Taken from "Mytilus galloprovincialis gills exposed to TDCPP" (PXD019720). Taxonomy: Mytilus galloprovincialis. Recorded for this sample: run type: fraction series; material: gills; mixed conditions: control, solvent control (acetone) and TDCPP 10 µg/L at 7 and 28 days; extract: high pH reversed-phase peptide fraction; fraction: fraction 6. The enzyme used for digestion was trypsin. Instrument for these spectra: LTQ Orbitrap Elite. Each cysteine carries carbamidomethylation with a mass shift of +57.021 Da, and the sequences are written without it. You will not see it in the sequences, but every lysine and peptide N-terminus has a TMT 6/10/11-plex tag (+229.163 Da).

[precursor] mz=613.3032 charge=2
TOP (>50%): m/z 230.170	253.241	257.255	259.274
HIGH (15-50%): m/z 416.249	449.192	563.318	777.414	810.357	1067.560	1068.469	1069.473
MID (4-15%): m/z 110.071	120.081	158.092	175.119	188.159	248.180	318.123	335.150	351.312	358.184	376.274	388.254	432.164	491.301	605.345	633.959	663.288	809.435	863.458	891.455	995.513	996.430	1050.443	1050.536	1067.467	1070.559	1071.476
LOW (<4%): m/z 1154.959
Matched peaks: y1 +R at 175.119, y2 +C at 335.150, y3 +N at 449.192, y5 +VD at 663.288, y6 +F at 810.357, b1 +W at 416.249, b2 +F at 563.318, b4 +VD at 777.414, b5 +N at 891.455, y1-NH3 at 158.092, y2-NH3 at 318.123, y3-NH3 at 432.164, a1 at 388.254, a5 at 863.458, immonium F at 120.081, intact tag at 230.170
Sequences that fit:
1) WFVDNCR: confident, 99%
Elemental formula: C52[13C]4H81N14[15N]O14S
Theoretical neutral mass: 1224.5913 Da
Error: +0.5 ppm
Cleavages seen: 5 of 6
Observed mass: 1224.592 Da
Residues whose order the peaks leave open: V3-D4